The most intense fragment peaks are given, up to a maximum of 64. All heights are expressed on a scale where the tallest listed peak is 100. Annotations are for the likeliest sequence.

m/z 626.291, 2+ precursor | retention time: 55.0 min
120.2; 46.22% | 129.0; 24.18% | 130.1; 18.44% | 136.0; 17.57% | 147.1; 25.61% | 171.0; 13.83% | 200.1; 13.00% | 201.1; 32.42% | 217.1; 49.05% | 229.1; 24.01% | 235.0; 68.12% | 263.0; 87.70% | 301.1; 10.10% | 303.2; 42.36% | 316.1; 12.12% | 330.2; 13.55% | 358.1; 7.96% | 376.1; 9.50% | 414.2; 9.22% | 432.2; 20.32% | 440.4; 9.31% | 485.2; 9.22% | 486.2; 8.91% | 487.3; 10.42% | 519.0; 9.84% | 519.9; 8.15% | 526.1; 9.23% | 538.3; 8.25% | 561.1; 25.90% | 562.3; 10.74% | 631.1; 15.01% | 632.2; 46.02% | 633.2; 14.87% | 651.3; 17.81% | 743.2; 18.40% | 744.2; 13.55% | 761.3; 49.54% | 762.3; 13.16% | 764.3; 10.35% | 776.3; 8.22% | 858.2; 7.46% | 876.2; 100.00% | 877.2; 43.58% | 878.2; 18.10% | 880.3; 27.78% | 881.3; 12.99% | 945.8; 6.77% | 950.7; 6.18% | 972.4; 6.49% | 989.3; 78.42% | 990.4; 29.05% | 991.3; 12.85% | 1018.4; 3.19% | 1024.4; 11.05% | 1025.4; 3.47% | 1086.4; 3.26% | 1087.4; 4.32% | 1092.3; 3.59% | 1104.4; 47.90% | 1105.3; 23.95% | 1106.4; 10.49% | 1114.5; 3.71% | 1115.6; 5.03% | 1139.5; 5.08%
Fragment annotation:
147.1	y1
303.2	y3
432.2	y4
561.1	y5
632.2	y6
761.3	y7
876.2	y8
989.3	y9
1104.4	y10
263.0	b2
376.1	b3
129.0	y1-18
229.1	y2-17
414.2	y4-18
743.2	y7-18
858.2	y8-18
972.4	y9-17
1086.4	y10-18
358.1	b3-18
235.0	a2
562.3	y5 M+1
633.2	y6 M+1
762.3	y7 M+1
877.2	y8 M+1
990.4	y9 M+1
Best hit: FDLDEAEEGVK
Confidence in the match: 99%
Molecular formula: C54H82N12O22
Share of listed intensity explained: 61%
Residues whose order the peaks leave open: G9-V10

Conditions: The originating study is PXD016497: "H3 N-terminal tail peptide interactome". The sample was obtained from Xenopus laevis. Recorded for this sample: material: egg extract; extract: biotinylated H3.3 N-terminal tail peptide pull-down, streptavidin beads. The peptides come from proteins digested with trypsin. MS2 spectra: HCD, acquired on Orbitrap Fusion. The fragment scans are low resolution (about ±0.5 m/z).